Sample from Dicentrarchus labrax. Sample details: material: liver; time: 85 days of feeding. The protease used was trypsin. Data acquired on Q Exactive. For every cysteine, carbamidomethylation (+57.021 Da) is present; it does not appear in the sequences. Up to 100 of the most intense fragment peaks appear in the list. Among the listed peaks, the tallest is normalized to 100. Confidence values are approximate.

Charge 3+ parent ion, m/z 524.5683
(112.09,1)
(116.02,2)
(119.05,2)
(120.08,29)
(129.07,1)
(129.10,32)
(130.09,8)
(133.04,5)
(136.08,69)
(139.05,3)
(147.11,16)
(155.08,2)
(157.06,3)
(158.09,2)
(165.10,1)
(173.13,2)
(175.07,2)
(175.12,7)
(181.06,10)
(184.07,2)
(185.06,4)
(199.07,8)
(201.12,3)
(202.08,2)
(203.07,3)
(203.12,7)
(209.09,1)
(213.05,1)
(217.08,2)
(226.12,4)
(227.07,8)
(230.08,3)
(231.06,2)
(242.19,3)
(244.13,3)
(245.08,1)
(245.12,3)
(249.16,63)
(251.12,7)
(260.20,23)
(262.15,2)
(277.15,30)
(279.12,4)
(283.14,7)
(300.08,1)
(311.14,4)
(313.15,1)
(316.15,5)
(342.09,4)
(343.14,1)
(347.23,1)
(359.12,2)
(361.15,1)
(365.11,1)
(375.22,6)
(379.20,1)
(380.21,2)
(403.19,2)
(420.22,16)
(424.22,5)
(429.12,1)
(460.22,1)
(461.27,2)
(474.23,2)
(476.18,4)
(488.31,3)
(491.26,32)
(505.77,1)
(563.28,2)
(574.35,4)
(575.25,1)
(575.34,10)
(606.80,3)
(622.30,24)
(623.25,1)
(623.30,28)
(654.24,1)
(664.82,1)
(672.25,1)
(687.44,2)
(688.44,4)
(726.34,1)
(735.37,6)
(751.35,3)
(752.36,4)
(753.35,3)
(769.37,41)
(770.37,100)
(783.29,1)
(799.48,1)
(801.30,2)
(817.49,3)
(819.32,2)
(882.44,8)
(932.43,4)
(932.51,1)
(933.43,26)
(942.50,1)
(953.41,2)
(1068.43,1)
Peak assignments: 129.10 [y1-H2O], 120.08 [imm(F)], 260.20 [y2], 147.11 [y1], 575.34 [y5], 227.07 [b2-H2O], 130.09 [y1-NH3], 882.44 [y7], 735.37 [y6], 375.22 [y3], 133.04 [imm(C(cam))], 342.09 [b3-H2O], 488.31 [y4], 242.19 [y2-H2O], 606.80 [y10++], 819.32 [b7-H2O], 563.28 [y9++], 217.08 [a2], 245.08 [b2], 505.77 [y8++], 672.25 [b6-H2O], 429.12 [b4-H2O]
Putative peptide: EDDSDKFCSLDLK [99%]
PTMs: only the fixed ones
Calculated monoisotopic mass: 1570.6821 Da
Explained intensity: 22%
Backbone bonds with an ion: 11 of 12
Protein's organism: Dicentrarchus labrax
Precursor neutral mass: 1570.683 Da
Residues whose order the peaks leave open: E1-D2
Probably co-isolated: IYFMAGTSR/2 at m/z 523.26, with 175.12 [y1], 262.15 [y2], 277.15 [b2], 420.22 [y4], 424.22 [b3], 491.26 [y5], 622.30 [y6], 769.37 [y7], 932.43 [y8]